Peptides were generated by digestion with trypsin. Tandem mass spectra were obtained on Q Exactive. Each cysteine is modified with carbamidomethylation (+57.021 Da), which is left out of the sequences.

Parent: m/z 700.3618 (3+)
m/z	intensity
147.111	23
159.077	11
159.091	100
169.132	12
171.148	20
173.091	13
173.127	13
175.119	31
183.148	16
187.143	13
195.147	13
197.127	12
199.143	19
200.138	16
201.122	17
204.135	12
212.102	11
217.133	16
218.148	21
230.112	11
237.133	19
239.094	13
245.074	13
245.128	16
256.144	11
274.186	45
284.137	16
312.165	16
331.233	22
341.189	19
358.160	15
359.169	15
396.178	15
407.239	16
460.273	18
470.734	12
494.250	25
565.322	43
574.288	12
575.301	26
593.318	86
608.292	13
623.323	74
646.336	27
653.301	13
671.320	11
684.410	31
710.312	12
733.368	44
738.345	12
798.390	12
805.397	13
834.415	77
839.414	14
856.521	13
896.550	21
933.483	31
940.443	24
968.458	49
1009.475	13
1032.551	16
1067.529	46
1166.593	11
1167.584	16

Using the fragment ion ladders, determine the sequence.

The neutral mass is 2098.064 Da for the 3+ precursor at m/z 700.3618.

Start at 19.018 (water plus a proton) and follow the y series from the C-terminus:
y1 147.111: +128.093 = K
y2 218.148: +71.037 = A
y3 331.233: +113.085 = L/I
y4 460.273: +129.040 = E
y5 575.301: +115.028 = D
y6 646.336: +71.035 = A
y7 733.368: +87.032 = S
y8 834.415: +101.047 = T
y9 933.483: +99.068 = V
y10 1032.551: +99.068 = V
Gap between the last y ion and the whole peptide (MH+): 1066.52 = a stretch that the mass alone does not identify

b-ion ladder, read starting at the N-terminus, from a single proton (1.007):
b ion 494.250: +493.243 = a stretch that the mass alone does not identify
b ion 593.318: +99.068 = V
b ion 805.397: +212.079 = a gap that could be D + P
b ion 968.458: +163.061 = Y
b ion 1067.529: +99.071 = V
b ion 1166.593: +99.064 = V

Result: (493.243 Da)V(212.079 Da)YVVVTSADELAK, incomplete where a mass is shown. Read L as L or I.

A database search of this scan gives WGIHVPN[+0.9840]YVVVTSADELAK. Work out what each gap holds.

493.243: WGIH, 493.244 by calculation
212.079: PN[+0.9840], 212.080 by calculation
The peptide's calculated mass is 2098.074 Da.

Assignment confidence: high
Matched peaks: 147.111 y1 | 218.148 y2 | 331.233 y3 | 460.273 y4 | 575.301 y5 | 646.336 y6 | 733.368 y7 | 834.415 y8 | 933.483 y9 | 1032.551 y10 | 494.250 b4 | 593.318 b5 | 805.397 b7 | 968.458 b8 | 1067.529 b9 | 1166.593 b10 | 200.138 y2-18 | 201.122 y2-17 | 565.322 a5 | 159.077 internal SA | 169.132 internal VP-28 | 171.148 internal VV-28 | 197.127 internal VP | 199.143 internal VV | 237.133 internal HV | 245.074 internal DE | 358.160 internal DEL | 407.239 internal GIHV | 159.091 Imm-W